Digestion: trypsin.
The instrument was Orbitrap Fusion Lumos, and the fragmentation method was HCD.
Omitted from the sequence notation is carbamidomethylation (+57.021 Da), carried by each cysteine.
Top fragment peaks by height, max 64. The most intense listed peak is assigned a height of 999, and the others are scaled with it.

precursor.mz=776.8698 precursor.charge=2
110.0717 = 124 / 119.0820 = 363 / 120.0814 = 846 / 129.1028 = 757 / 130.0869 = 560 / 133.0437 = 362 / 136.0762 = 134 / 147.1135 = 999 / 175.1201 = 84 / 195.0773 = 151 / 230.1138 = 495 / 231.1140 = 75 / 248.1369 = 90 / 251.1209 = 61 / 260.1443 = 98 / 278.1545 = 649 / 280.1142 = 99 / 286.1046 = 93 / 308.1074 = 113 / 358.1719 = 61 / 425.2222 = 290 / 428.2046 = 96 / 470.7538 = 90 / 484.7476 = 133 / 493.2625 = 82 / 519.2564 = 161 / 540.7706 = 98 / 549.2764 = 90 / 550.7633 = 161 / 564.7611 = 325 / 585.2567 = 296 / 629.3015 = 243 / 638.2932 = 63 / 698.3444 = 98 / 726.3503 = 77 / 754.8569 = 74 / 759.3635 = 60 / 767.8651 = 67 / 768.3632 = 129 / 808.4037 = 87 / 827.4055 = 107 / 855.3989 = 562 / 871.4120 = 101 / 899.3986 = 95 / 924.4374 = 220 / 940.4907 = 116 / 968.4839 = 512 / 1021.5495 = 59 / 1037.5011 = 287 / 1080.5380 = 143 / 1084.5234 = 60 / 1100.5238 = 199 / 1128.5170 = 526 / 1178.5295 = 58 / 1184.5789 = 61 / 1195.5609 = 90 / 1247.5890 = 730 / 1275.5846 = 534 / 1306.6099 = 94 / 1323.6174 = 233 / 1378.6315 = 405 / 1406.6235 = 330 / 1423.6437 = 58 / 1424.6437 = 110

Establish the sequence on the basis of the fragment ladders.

The precursor has m/z 776.8698 and charge 2+, which gives a neutral mass of 1551.725 Da.

y-ion series, C-terminus onward, starting at 19.018 (water plus a proton):
y1 147.1135: +128.0957 = K
y2 278.1545: +131.0410 = M
y3 425.2222: +147.0677 = F
y4 585.2567: +160.0345 = C(+57.02)
y5 698.3444: +113.0877 = L/I
y7 924.4374: +226.0930 = a gap that fits E + P (order open)
y8 1080.5380: +156.1006 = R
y9 1195.5609: +115.0229 = D
y10 1323.6174: +128.0565 = Q
Delta mass, final y ion to intact peptide (MH+): 229.11 = a gap that fits Q + T (order open)

b series, N-terminal residue first, counted from a proton (1.007):
b2 230.1138: +229.1065 = a gap that fits Q + T (order open)
b3 358.1719: +128.0581 = Q
b5 629.3015: +271.1296 = a gap that fits D + R (order open)
b6 726.3503: +97.0488 = P
b7 855.3989: +129.0486 = E
b8 968.4839: +113.0850 = L/I
b9 1128.5170: +160.0331 = C(+57.02)
b10 1275.5846: +147.0676 = F
b11 1406.6235: +131.0389 = M
Difference between MH+ less water and the last b ion: 128.10 = K

Together the steps give [229.1065]QDRPELCFMK, with each open stretch written as its mass. L stands for leucine or isoleucine, which have the same mass.

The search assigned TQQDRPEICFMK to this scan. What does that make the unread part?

TQ weighs 229.106, for the gap of 229.1065.
Total: 1551.717 Da calculated, 1551.725 Da from the precursor.

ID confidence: high, 99%
Interpreted peaks: 120.08 [immonium F]; 129.10 [y1-18]; 130.09 [y1-17]; 133.04 [immonium C(cam)]; 147.11 [y1]; 230.11 [b2]; 260.14 [y2-18]; 278.15 [y2]; 280.11 [CF-28 internal]; 308.11 [CF internal]; 358.17 [b3]; 425.22 [y3]; 428.20 [b7^2+]; 484.75 [b8^2+]; 540.77 [y8^2+]; 564.76 [b9^2+]; 585.26 [y4]; 629.30 [b5]; 638.29 [b10^2+]; 698.34 [y5]; 726.35 [b6]; 767.87 [p-18^2+]; 768.36 [p-17^2+]; 827.41 [a7]; 855.40 [b7]; 924.44 [y7]; 940.49 [a8]; 968.48 [b8]; 1080.54 [y8]; 1100.52 [a9]; 1128.52 [b9]; 1178.53 [y9-17]; 1195.56 [y9]; 1247.59 [a10]; 1275.58 [b10]; 1306.61 [y10-17]; 1323.62 [y10]; 1378.63 [a11]; 1406.62 [b11]